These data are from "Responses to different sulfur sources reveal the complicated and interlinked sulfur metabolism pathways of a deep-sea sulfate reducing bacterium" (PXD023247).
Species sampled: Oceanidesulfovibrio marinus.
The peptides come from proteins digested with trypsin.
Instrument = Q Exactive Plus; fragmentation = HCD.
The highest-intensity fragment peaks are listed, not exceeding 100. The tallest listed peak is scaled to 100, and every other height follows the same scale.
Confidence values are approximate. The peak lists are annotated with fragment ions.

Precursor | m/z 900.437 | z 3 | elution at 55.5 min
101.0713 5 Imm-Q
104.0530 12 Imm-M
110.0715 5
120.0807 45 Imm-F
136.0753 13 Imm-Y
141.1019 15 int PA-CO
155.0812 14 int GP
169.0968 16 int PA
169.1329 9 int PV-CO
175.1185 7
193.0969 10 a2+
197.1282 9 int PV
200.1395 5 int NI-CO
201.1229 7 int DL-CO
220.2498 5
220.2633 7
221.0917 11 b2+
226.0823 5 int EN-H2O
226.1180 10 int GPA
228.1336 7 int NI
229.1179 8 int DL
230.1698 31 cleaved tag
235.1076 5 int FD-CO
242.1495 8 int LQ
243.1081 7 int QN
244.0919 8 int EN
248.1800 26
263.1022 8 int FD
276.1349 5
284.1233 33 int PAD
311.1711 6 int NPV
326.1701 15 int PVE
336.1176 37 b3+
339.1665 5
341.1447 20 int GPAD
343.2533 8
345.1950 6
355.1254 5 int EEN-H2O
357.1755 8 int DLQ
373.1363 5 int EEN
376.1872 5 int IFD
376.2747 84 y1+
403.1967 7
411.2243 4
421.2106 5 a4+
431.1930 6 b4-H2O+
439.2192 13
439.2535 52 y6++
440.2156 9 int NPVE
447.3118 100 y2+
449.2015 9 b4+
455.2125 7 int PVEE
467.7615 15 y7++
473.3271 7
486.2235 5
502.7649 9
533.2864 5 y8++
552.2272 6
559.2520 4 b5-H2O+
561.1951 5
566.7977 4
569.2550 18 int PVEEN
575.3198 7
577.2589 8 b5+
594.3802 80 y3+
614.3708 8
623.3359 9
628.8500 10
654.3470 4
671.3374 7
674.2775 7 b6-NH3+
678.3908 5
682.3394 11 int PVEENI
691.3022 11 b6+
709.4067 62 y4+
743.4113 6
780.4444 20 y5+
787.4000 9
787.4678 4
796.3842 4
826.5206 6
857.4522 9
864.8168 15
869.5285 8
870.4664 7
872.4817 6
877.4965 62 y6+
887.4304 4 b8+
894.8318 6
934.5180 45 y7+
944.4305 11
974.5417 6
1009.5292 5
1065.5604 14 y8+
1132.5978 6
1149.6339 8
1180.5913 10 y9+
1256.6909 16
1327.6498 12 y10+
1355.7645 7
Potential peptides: {"GYDLQNPVEENIFDMGPADFAK[+229.1629]": "secure"}
Molecular formula: C118[13C]4H180N27[15N]O39S
Calculated mass: 2698.2788 Da
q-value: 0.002
Observed mass: 2698.289 Da